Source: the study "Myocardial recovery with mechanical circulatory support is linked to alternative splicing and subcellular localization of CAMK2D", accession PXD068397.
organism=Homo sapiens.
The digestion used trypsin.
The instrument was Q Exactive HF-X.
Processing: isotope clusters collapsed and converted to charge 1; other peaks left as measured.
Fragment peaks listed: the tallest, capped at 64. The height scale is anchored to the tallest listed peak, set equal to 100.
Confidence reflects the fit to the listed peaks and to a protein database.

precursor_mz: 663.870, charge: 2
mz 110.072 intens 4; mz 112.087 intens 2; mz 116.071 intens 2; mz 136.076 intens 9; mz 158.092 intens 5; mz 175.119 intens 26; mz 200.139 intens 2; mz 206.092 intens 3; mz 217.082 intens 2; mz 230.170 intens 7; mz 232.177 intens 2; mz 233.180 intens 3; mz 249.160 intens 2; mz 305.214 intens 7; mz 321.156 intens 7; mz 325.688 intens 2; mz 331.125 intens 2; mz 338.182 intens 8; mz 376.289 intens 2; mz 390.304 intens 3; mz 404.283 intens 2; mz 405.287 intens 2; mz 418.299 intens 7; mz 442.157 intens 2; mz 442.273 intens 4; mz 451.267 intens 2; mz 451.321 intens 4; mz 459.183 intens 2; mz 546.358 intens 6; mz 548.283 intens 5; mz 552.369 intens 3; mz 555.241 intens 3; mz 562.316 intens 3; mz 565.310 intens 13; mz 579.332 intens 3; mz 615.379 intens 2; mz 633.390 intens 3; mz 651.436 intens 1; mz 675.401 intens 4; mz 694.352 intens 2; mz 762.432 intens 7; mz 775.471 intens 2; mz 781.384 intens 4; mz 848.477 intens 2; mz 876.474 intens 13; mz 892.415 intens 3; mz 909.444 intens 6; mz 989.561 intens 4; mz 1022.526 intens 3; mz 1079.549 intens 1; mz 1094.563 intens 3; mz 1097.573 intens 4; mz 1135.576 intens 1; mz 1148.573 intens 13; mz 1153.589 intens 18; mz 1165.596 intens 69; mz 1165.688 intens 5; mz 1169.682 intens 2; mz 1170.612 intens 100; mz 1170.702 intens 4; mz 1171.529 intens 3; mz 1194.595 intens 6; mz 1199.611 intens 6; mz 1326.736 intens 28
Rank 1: (+304.21)-LQSENLYR
Est. probability: 99%
Modified residues: a TMTpro tag on the N-terminus; Elemental formula: C52[13C]7H96N14[15N]2O18; Cleavages seen: 7 of 7; Organism: Homo sapiens; Neutral mass: 1325.725 Da; Order taken from the database: none
Assigned peaks: 112.087 (imm R-NH3); 136.076 (imm Y); 158.092 (y1-NH3); 175.119 (y1); 305.214 (cleaved tag); 321.156 (y2-NH3); 331.125 (internal SEN); 338.182 (y2); 390.304 (a1); 418.299 (b1); 451.267 (y3); 459.183 (internal QSEN); 546.358 (b2); 548.283 (y4-NH3); 565.310 (y4); 615.379 (b3-H2O); 633.390 (b3); 694.352 (y5); 762.432 (b4); 781.384 (y6); 848.477 (a5); 876.474 (b5); 892.415 (y7-NH3); 909.444 (y7); 989.561 (b6); 1326.736 (prec)